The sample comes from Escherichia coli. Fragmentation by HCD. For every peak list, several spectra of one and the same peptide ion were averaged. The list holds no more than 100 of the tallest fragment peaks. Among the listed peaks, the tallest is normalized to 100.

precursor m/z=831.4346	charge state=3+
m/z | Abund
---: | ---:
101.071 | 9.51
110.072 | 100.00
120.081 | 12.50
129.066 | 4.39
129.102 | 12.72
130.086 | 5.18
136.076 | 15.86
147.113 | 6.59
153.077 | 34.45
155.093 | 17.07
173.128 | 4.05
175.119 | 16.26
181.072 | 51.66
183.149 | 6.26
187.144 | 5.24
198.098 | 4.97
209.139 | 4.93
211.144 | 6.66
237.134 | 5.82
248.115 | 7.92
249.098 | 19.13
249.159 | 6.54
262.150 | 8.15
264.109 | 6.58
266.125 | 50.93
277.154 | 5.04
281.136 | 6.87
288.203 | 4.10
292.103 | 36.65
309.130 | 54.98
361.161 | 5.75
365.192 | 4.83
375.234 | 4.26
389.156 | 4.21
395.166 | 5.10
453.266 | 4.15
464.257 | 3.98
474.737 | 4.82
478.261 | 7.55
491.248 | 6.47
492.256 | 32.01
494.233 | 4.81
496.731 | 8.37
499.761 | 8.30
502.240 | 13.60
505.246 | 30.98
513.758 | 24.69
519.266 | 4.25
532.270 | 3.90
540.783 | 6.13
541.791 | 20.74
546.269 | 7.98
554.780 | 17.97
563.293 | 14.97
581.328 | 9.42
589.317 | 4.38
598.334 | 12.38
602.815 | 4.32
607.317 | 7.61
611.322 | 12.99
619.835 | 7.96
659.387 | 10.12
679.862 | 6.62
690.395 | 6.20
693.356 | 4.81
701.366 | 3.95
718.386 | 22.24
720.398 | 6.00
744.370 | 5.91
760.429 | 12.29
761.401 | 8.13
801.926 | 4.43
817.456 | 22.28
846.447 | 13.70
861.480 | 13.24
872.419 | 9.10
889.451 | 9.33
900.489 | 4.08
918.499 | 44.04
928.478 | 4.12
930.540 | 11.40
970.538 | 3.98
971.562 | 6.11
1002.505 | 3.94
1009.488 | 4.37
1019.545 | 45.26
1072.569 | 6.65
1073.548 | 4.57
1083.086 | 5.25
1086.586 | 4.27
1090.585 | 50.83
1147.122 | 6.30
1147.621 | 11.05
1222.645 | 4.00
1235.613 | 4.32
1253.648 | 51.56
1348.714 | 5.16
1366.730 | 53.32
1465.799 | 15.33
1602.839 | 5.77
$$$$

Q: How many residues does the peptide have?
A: 22 amino acid residues.

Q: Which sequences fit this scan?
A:
#1 HQPLLE(+43.99)QHVLYATGTTGNLISR, 99%

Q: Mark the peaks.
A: Imm-Q at 101.071; Imm-H at 110.072; Imm-Y at 136.076; y1 at 175.119; internal-PL-CO at 183.149; internal-HV-CO at 209.139; internal-PL at 211.144; internal-HV at 237.134; b2-H2O at 248.115; b2-NH3 at 249.098; internal-LY-CO at 249.159; y2 at 262.150; b2 at 266.125; internal-LY at 277.154; internal-QHV at 365.192; y3 at 375.234; b8-H2O++ at 505.246; b9-H2O++ at 554.780; b10-H2O++ at 611.322; y6 at 659.387; b6-H2O at 744.370; y7 at 760.429; y15++ at 801.926; y8 at 861.480; b7-H2O at 872.419; y9-H2O at 900.489; y9 at 918.499; b8-H2O at 1009.488; y10 at 1019.545; y11-H2O at 1072.569; y11-NH3 at 1073.548; y11 at 1090.585; y12 at 1253.648; y13-H2O at 1348.714; y13 at 1366.730; y14 at 1465.799

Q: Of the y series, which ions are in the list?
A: y1, y2, y3, y6, y7, y8, y9, y10, y11, y12, y13, y14 and y15.

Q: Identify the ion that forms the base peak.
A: The signal at m/z 110.072 is annotated Imm-H: the immonium ion of histidine.

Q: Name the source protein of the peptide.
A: Methylglyoxal synthase (mgsA, P0A731), residues 33 to 54.